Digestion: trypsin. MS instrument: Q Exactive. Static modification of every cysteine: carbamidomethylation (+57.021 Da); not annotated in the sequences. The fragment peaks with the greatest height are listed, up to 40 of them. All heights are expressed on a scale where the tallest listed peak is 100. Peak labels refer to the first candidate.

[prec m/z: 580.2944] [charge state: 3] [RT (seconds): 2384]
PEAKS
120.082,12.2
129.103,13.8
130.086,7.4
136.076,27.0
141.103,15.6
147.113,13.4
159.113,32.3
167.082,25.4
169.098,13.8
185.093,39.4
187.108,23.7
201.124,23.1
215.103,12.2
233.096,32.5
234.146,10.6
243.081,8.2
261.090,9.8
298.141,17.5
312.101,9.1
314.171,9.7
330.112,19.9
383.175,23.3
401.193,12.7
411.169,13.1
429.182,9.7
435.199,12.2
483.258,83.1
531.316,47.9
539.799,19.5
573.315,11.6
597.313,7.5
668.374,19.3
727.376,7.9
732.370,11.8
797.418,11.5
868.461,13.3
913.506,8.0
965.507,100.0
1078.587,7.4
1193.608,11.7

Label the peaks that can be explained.
- y1 +K, 147.11
- y2 +S, 234.15
- y5 +PSI, 531.32
- y6 +H, 668.37
- y7 +E, 797.42
- y8 +A, 868.46
- y9 +P, 965.51
- y9(2+), 483.26
- y10 +L, 1078.59
- y10(2+), 539.80
- y11 +D, 1193.61
- y11(2+), 597.31
- b2 +EM, 261.09
- y1-H2O, 129.10
- y1-NH3, 130.09
- b2-H2O, 243.08
- b3-H2O, 330.11
- b4-H2O, 429.18
- a2, 233.10
- PA-CO internal, 141.10
- SV-CO internal, 159.11
- PS-H2O internal, 167.08
- PA internal, 169.10
- PS internal, 185.09
- SV internal, 187.11
- SI internal, 201.12
- VD internal, 215.10
- PAE internal, 298.14
- VVD internal, 314.17
- PAEH internal, 435.20

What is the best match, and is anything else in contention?
EMSVVDLPAEHPSISK
Conf.: 99%

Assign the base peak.
mz=965.507; ion=y9; description=the last 9 residues (PAEHPSISK), charge 1+

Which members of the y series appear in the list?
y1, y2, y5, y6, y7, y8, y9, y10 and y11.

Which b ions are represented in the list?
b2.

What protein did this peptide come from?
FHA domain-containing protein (FUG_LOCUS244999, A0A2H3G2I0, Gibberella zeae), residues 208 to 223.